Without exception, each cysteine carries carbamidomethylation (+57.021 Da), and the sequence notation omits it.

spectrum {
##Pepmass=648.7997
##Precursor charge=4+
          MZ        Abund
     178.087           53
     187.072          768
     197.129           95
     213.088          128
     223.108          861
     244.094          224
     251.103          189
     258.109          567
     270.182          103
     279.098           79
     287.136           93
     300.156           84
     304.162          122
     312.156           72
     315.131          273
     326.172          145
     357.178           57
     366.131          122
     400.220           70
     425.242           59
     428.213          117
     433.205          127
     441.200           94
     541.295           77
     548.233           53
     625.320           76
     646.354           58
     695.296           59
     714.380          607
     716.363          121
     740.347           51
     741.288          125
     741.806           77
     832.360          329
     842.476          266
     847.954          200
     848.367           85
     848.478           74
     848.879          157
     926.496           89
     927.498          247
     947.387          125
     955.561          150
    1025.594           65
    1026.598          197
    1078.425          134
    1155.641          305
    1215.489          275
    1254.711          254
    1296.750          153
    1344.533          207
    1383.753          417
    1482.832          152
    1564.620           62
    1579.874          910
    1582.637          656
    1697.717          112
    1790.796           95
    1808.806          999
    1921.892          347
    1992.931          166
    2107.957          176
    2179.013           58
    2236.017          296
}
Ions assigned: 304.162 (y2+ +ER) | 433.205 (y3+ +E) | 548.233 (y4+ +D) | 695.296 (y5+ +F) | 832.360 (y6+ +H) | 947.387 (y7+ +D) | 1078.425 (y8+ +M) | 1215.489 (y9+ +H) | 1344.533 (y10+ +E) | 1582.637 (y12+ +TH) | 848.367 (y13++ +I) | 1808.806 (y14+ +L) | 1921.892 (y15+ +I) | 1992.931 (y16+ +A) | 2107.957 (y17+ +D) | 2179.013 (y18+ +A) | 2236.017 (y19+ +G) | 187.072 (b2+ +DA) | 258.109 (b3+ +A) | 357.178 (b4+ +V) | 287.136 (y2-NH3+) | 1564.620 (y12-H2O+) | 1790.796 (y14-H2O+) | 244.094 (int. GAD) | 300.156 (int. DAI) | 315.131 (int. GADA)
Best candidate: DAAVGADAILITHEHMDHFDEER (prob. 0.99)
Theoretical neutral mass: 2591.1711 Da
Error: -0.5 ppm
Bond coverage: 19 of 22
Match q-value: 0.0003
Species: Streptomyces rimosus
Precursor neutral mass: 2591.170 Da
Stretches of unproven order: D1-A2, T12-H13, E22-R23

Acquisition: Derived from Streptomyces rimosus subsp. rimosus. Experimental condition: material: cells. Proteins were subjected to digestion with trypsin. The peptides were measured on Q Exactive HF. Processing: isotope clusters collapsed and converted to charge 1; other peaks left as measured.